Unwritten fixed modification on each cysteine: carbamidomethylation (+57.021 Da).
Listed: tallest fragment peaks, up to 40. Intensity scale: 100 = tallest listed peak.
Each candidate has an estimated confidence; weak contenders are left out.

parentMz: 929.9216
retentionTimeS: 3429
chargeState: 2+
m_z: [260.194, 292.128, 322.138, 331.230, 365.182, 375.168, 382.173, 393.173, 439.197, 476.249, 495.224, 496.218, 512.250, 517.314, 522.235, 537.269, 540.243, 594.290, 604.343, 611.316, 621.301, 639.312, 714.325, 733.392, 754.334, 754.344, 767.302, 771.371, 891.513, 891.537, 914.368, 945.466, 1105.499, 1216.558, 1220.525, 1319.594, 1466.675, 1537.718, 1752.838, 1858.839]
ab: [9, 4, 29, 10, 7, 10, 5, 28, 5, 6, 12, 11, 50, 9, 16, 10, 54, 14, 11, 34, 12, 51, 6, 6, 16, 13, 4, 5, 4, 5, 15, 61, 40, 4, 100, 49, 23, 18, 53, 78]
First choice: TGYAFVDCPDESWALK, probability 0.99
Modified residues: only the fixed ones | Chemical formula: C84H119N19O27S | Calculated monoisotopic mass: 1857.8244 Da | Mass error: +2.3 ppm | Bonds covered: 11 of 15 | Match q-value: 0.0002 | From protein: Insulin-like growth factor 2 mRNA-binding protein 3 (IGF2BP3, O00425) | Residues: 37-52 | Neutral mass: 1857.829 Da | Residues the ladder does not order: T1-Y3, P9-D10, L15-K16
Ions assigned: [(260.194, "y2"), (292.128, "int(GYA)"), (322.138, "b3"), (331.230, "y3"), (365.182, "a4"), (375.168, "b4-H2O"), (382.173, "int(YAF)"), (393.173, "b4"), (439.197, "int(GYAF)"), (512.250, "a5"), (517.314, "y4"), (522.235, "b5-H2O"), (540.243, "b5"), (604.343, "y5"), (611.316, "a6"), (621.301, "b6-H2O"), (639.312, "b6"), (733.392, "y6"), (754.344, "b7"), (914.368, "b8"), (945.466, "y8"), (1105.499, "y9"), (1220.525, "y10"), (1319.594, "y11"), (1466.675, "y12"), (1537.718, "y13"), (1858.839, "parent")]

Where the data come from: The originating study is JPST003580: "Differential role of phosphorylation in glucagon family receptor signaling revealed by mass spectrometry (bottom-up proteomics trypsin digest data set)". Sample source (organism): Homo sapiens. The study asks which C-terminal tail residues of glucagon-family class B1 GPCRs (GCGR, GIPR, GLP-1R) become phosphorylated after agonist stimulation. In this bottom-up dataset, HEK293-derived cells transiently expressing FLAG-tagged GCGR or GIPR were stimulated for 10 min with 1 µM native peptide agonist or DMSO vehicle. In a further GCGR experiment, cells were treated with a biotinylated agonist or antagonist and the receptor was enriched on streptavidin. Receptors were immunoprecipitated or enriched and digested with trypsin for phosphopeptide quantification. Sample details: strain: FreeStyle 293-F; material: cells; treatment: biotinylated GCGR agonist; dose: 1 µM; time: 10 min. Digestion protease: trypsin.